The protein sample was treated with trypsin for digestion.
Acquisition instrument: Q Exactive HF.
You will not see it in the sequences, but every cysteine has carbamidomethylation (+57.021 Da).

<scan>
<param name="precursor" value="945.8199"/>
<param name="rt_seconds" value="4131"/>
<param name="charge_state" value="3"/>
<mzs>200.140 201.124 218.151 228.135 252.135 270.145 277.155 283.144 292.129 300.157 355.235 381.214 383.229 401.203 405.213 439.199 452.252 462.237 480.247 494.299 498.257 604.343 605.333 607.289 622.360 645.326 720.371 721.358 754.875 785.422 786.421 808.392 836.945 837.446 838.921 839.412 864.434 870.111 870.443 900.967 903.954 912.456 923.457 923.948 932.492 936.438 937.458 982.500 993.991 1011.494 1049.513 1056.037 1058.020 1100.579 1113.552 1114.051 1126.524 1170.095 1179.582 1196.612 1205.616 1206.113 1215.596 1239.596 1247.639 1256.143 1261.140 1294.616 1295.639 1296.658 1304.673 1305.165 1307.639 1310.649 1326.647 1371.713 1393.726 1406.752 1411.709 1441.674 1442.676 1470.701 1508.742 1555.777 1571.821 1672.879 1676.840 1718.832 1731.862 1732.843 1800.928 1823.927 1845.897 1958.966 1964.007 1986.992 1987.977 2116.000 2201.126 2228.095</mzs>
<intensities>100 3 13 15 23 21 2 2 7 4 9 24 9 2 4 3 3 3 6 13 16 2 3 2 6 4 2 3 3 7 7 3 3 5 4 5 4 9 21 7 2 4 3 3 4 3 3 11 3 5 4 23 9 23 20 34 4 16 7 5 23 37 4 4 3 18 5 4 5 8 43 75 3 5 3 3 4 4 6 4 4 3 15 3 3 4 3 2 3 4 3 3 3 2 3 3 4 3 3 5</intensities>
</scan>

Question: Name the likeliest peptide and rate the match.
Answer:
1) NIPTALDFYQTSLRDPAFYQLYAK (confidence 99%)

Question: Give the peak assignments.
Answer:
- a(2), 200.14
- y(22)^2 iso1, 1305.17
- y(22)^2, 1304.67
- y(20)^2 iso1, 1206.11
- y(18)^2 iso1, 1114.05
- y(3), 381.21
- y(17)^2, 1056.04
- internal PTA-H2O, 252.14
- y(9), 1100.58
- y(20)^2, 1205.62
- internal PTA, 270.15
- y(22)^3 iso1, 870.44
- y(18)^2, 1113.55
- y(21)^2, 1256.14
- internal PTALD, 498.26
- y(19)^2, 1170.10
- b(2), 228.14
- y(2), 218.15
- y(4), 494.30
- y(16)^2, 982.50
- internal IPTA, 383.23
- y(22)^3, 870.11
- internal YQ, 292.13
- y(15)^2, 900.97
- y(13)^2, 786.42
- y(6), 785.42
- b(5)-NH3, 480.25
- y(5), 622.36
- y(14)^2 iso1, 837.45
- y(20)-H2O^2, 1196.61
- internal YQL, 405.21
- y(7), 932.49
- internal PTALDF, 645.33
- y(14), 1672.88
- internal ALD, 300.16
- y(10), 1215.60
- y(21)-NH3^2, 1247.64
- y(15), 1800.93
- y(2)-NH3, 201.12
- y(11), 1371.71
- y(14)^2, 836.95
- internal FYQ, 439.20
- y(16), 1964.01
- y(13), 1571.82
- y(5)-NH3, 605.33
- internal PAFYQ, 607.29
- internal PAFYQL, 720.37
- b(15)-NH3, 1718.83
- internal TALD, 401.20
- internal LY, 277.16